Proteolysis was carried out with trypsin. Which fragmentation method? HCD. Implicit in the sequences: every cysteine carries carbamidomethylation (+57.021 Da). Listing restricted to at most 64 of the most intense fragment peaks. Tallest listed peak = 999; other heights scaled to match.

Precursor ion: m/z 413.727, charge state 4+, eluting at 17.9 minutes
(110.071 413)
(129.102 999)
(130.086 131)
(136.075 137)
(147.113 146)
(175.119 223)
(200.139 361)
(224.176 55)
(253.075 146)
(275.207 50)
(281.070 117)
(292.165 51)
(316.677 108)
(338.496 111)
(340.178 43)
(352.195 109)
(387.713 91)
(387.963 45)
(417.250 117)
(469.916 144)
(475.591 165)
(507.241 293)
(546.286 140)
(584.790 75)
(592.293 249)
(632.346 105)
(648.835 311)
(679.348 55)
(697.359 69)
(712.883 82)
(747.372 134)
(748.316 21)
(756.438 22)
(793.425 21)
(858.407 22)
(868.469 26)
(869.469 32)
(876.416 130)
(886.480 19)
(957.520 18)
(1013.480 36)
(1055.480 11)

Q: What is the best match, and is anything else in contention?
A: NIKLGIHEDSQNRK
How sure: 99%

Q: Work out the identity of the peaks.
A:
y1-H2O+ 129.102
immonium H 110.071
a2+ 200.139
y11++ 648.835
y8++ 507.241
y10++ 592.293
y12+++ 475.591
y1+ 147.113
y6+ 747.372
y1-NH3+ 130.086
y7+ 876.416
y8+++ 338.496
y5++ 316.677
y5+ 632.346
y12++ 712.883
y8+ 1013.480
y7-H2O+ 858.407

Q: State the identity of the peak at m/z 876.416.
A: m/z 876.416 corresponds to y7+, i.e. the last 7 residues (EDSQNRK), charge 1+.